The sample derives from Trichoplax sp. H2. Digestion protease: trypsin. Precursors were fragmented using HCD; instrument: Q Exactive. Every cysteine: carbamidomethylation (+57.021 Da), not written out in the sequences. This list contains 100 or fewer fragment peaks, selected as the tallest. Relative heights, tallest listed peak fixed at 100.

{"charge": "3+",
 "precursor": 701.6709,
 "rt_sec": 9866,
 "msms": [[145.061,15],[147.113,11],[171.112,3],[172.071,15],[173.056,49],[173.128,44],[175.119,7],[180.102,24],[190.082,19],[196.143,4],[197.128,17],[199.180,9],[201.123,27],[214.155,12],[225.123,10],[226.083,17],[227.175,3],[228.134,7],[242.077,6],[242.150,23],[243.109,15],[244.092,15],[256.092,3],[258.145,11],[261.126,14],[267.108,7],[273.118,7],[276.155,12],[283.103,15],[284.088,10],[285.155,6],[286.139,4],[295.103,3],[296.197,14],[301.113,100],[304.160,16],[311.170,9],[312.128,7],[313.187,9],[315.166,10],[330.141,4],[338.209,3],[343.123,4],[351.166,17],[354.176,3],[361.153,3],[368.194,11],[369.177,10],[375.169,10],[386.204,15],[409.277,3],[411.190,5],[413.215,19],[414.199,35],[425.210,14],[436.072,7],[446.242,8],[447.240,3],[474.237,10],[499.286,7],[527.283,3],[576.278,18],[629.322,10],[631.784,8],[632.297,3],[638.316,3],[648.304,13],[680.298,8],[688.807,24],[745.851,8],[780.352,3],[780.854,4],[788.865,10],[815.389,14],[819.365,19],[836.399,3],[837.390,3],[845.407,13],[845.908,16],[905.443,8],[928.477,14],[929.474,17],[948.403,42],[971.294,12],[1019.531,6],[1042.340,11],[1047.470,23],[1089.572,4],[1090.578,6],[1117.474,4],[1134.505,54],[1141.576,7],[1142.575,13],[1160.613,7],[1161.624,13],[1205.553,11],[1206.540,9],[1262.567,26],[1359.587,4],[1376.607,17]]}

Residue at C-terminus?
Lysine, symbol K.

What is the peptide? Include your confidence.
GDQILSINGASVENEYHEK, 99%

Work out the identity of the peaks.
| m/z | ion |
|---|---|
| 145.061 | a2 |
| 147.113 | y1 |
| 172.071 | int(NG) |
| 173.056 | b2 |
| 173.128 | int(LS-CO) |
| 199.180 | int(IL-CO) |
| 201.123 | int(LS) |
| 227.175 | int(IL) |
| 228.134 | int(IN) |
| 243.109 | int(NGA) |
| 244.092 | int(DQ) |
| 258.145 | y2-H2O |
| 267.108 | int(HE) |
| 273.118 | a3 |
| 276.155 | y2 |
| 283.103 | b3-H2O |
| 284.088 | b3-NH3 |
| 285.155 | int(ING) |
| 301.113 | b3 |
| 315.166 | int(SIN) |
| 330.141 | int(NGAS) |
| 386.204 | a4 |
| 413.215 | y3 |
| 414.199 | b4 |
| 499.286 | a5 |
| 527.283 | b5 |
| 576.278 | y4 |
| 631.784 | y11 2+ |
| 680.298 | y12-NH3 2+ |
| 688.807 | y12 2+ |
| 780.352 | y14-NH3 2+ |
| 780.854 | y14-NH3 2+ M+1 |
| 788.865 | y14 2+ |
| 819.365 | y6 |
| 836.399 | y15-H2O 2+ |
| 845.407 | y15 2+ |
| 845.908 | y15 2+ M+1 |
| 948.403 | y7 |
| 1047.470 | y8 |
| 1117.474 | y9-NH3 |
| 1134.505 | y9 |
| 1205.553 | y10 |
| 1262.567 | y11 |
| 1359.587 | y12-NH3 |
| 1376.607 | y12 |
Likely co-fragmented peptide: LQAALESDVNTLK, 2+, precursor 701.38. Ions: b2 242.150, b3 313.187, y10 1089.572, b11 1142.575, y11 1160.613